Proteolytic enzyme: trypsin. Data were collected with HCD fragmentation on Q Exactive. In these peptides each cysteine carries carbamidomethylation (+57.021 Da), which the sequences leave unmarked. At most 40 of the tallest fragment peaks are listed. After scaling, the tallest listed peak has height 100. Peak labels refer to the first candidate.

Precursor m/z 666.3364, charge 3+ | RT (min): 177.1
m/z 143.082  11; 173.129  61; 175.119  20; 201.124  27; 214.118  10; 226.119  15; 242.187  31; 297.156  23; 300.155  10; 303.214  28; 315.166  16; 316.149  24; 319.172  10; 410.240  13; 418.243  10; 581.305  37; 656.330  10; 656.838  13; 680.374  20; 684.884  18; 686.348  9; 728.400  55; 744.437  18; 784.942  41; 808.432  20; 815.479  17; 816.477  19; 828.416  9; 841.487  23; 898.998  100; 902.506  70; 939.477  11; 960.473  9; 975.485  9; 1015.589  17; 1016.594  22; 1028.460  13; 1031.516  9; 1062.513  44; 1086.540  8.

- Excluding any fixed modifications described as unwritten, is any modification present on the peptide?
  No, none.

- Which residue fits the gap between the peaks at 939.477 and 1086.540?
  Gap: 147.063 | Match: phenylalanine (F) | Residue mass: 147.068

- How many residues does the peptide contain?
  Peptide length = 18 residues.

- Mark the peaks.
  175.119 y1, 319.172 y3, 418.243 y4, 581.305 y5, 656.330 y11 2+, 680.374 y6, 686.348 b7, 808.432 y7, 939.477 y8, 1086.540 y9

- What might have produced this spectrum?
  AGQTNLTPQFMQVYVSGR (prob. 99%)
Probable second peptide in the scan: AAATISANASAIIR (2+), giving 143.082 b2, 214.118 b3, 315.166 b4, 744.437 y7, 815.479 y8, 902.506 y9, 1015.589 y10